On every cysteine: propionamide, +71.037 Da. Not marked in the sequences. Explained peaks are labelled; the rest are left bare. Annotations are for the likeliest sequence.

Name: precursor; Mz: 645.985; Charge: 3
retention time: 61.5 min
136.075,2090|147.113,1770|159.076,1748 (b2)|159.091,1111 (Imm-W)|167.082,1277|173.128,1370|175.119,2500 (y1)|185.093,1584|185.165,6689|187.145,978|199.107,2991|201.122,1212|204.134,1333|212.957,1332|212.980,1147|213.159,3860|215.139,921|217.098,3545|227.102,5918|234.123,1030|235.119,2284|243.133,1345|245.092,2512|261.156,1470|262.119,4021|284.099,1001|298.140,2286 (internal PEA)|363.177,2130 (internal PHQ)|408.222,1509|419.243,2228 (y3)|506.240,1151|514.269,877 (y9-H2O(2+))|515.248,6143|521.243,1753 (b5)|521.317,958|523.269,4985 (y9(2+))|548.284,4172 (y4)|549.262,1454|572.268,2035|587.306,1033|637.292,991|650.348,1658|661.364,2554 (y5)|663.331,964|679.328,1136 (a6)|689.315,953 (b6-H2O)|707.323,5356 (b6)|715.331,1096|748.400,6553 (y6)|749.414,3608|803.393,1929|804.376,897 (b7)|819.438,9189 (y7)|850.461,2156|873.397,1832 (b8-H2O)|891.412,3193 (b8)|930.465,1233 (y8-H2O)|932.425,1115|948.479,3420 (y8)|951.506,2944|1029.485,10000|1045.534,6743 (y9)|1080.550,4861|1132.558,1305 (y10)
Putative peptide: SAPHQWPSPEASIELMR (confidence 0.99)
Mods: none
Molecular formula: C85H130N24O26S
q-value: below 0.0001
Protein match: Actin filament-associated protein 1-like 2 (AFAP1L2, Q17R10)
Position in protein: 158-174
Precursor neutral mass: 1934.933 Da
Order not fixed by the main ion series: S1-A2, P3-Q5, L15-M16
Looks chimeric with: VLETTVEIFNK (2+, m/z 646.86): 147.113 [y1], 213.159 [b2], 261.156 [y2], 408.222 [y3], 650.348 [y5], 749.414 [y6], 850.461 [y7], 951.506 [y8], 1080.550 [y9]

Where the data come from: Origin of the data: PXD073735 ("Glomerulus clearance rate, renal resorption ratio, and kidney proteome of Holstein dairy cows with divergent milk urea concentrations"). Organism: Bos taurus. Experimental condition: strain: German Holstein; material: kidney cortex and medulla; medium: total mixed ration, 15% crude protein. Proteolysis was carried out with trypsin. Acquisition was done on Q Exactive HF.